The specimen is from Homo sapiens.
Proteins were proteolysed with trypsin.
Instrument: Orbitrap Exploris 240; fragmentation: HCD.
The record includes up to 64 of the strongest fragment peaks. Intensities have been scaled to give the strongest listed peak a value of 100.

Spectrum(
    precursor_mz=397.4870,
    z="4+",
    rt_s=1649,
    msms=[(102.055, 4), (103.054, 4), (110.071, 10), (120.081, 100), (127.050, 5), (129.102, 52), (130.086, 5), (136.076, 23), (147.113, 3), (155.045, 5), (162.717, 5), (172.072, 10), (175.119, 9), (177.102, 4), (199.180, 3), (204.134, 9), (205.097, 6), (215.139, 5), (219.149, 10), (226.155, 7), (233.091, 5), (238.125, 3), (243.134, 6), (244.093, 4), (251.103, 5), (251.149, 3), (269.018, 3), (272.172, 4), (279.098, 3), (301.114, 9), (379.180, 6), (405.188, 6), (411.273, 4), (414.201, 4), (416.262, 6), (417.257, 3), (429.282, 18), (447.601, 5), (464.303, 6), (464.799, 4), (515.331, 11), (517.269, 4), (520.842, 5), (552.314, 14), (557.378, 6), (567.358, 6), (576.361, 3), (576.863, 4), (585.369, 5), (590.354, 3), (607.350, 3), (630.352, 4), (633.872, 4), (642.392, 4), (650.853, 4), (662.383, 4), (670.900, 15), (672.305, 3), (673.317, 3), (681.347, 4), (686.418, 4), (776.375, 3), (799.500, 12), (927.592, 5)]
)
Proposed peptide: VFGNEIKLEKPKGK
Chance of being right: 0.99
Lower-ranked matches: none
Modified residues: none
Molecular formula: C73H123N19O20
Monoisotopic mass: 1585.9192 Da
Precursor error: -0.2 ppm
Share of listed intensity explained: 66%
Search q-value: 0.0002
Protein match: Nucleolin (NCL, P19338)
Taxon: Homo sapiens
Peak assignments: imm(E) (102.06), imm(F) (120.08), y1-H2O (129.10), y1-NH3 (130.09), y1 (147.11), internal GN (172.07), internal FG-CO (177.10), y2 (204.13), internal FG (205.10), internal EI-CO (215.14), a2 (219.15), internal KP (226.16), internal EI (243.13), internal NE (244.09), internal GNE (301.11), y4-H2O (411.27), internal GNEI (414.20), y4 (429.28), y12+++ (447.60), y8++ (464.30), y9++ (520.84), y5 (557.38), y10-H2O++ (576.36), y10-H2O++ isotope (576.86), y10++ (585.37), y11-NH3++ (633.87), y11++ (642.39), y12-NH3++ (662.38), y12++ (670.90), y6 (686.42), y7 (799.50), y8 (927.59)